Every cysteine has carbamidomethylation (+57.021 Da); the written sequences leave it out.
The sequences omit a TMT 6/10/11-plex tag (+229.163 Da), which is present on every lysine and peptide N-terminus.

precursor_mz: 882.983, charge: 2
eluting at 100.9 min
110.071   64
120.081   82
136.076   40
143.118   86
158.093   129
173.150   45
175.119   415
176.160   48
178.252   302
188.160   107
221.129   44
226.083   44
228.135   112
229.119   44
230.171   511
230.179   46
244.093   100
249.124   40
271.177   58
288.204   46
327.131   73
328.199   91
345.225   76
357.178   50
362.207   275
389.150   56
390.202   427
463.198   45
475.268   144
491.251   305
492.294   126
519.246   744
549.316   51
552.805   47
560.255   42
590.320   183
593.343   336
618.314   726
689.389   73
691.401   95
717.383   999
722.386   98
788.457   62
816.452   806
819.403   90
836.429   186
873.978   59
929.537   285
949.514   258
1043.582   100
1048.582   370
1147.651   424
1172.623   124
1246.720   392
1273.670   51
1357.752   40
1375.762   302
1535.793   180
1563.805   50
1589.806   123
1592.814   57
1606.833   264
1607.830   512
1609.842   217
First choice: CEVVVINETFGIR
Match confidence: 99%
Modifications: only the fixed ones
Explained intensity: 78%
Species: Desulfitobacterium hafniense
Residues the ladder does not order: none
Identified fragments: 120.08 imm F; 158.09 y1-NH3; 175.12 y1; 221.13 int(TF-CO); 226.08 int(NE-H2O); 228.14 int(IN); 229.12 int(EV); 230.17 whole tag; 244.09 int(NE); 249.12 int(TF); 271.18 y2-NH3; 288.20 y2; 328.20 y3-NH3; 345.23 y3; 357.18 int(INE); 362.21 a1; 390.20 b1; 491.25 a2; 492.29 y4; 519.25 b2; 590.32 a3; 593.34 y5; 618.31 b3; 689.39 a4; 717.38 b4; 722.39 y6; 788.46 a5; 816.45 b5; 819.40 y7-NH3; 836.43 y7; 873.98 precursor-H2O^2; 929.54 b6; 949.51 y8; 1043.58 b7; 1048.58 y9; 1147.65 y10; 1172.62 b8; 1246.72 y11; 1273.67 b9; 1357.75 y12-H2O; 1375.76 y12

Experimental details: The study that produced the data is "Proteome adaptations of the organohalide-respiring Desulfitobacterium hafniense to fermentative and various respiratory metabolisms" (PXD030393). The biological material was derived from Desulfitobacterium hafniense DCB-2. The sample: strain: DCB-2; material: cells; extract: OFF-Gel peptide fraction; fraction: 02. Proteins were subjected to digestion with trypsin. Mass spectrometer Orbitrap Fusion Lumos, fragmentation HCD.